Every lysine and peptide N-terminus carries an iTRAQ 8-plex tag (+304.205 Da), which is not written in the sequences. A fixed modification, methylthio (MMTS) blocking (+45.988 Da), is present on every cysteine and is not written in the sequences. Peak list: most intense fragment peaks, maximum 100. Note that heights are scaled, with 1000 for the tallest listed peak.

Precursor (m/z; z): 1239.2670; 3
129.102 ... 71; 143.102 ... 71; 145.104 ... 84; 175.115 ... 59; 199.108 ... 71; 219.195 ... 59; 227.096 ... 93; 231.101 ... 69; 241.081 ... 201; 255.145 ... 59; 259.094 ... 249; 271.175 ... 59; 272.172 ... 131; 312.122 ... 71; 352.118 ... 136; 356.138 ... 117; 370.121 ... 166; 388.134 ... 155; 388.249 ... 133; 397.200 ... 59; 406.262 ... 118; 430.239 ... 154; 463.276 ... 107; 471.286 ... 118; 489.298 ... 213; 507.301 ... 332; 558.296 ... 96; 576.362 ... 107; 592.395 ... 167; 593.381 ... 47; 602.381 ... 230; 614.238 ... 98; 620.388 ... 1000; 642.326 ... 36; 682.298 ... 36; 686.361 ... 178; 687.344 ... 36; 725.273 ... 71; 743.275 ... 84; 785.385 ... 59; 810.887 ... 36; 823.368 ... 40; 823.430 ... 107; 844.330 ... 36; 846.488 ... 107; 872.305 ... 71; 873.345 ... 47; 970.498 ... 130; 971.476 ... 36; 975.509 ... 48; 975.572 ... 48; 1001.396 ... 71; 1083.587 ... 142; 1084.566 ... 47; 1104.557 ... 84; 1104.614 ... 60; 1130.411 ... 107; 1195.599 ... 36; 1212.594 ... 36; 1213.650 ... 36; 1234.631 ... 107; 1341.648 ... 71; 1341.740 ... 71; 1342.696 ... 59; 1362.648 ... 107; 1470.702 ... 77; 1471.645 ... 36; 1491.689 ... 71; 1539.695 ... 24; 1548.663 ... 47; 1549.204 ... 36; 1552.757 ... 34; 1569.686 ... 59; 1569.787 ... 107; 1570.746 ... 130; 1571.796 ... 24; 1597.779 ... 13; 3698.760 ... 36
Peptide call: TTIPEEEEEEEEAAGVVVEEELFHQQGTPR
Match confidence: 99%
Lower-ranked matches: none
Elemental formula: C152[13C]7H247N40[15N]O61; Error: +2.7 ppm; Matched intensity: 63%; Bonds covered: 18 of 29; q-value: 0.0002; From protein: Lamin-B1 (LMNB1, P20700); Location: 548-577; Organism: Homo sapiens; Neutral mass: 3714.779 Da; Residues the ladder does not order: P4-E5, E11-V17, G27-T28, P29-R30
Assigned peaks: 199.108 (TP internal), 241.081 (EE-H2O internal), 255.145 (y2-NH3), 259.094 (EE internal), 272.172 (y2), 370.121 (EEE-H2O internal), 388.134 (EEE internal), 406.262 (b1), 430.239 (y4), 489.298 (b2-H2O), 507.301 (b2), 558.296 (y5), 592.395 (a3), 602.381 (b3-H2O), 620.388 (b3), 686.361 (y6), 743.275 (PEEEEE internal), 785.385 (y13++), 823.430 (y7), 846.488 (b5), 970.498 (y8), 1083.587 (y9), 1104.557 (b7), 1195.599 (y10-NH3), 1212.594 (y10), 1341.648 (y11), 1362.648 (b9), 1470.702 (y12), 1491.689 (b10), 1539.695 (y27-H2O++), 1552.757 (y13-NH3), 1569.787 (y13), 1570.746 (b25-H2O++)

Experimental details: The sample was obtained from Homo sapiens. Sample details: strain: Calu-3; material: cells. Proteins were proteolysed with trypsin. The mass spectrometer was TripleTOF 5600.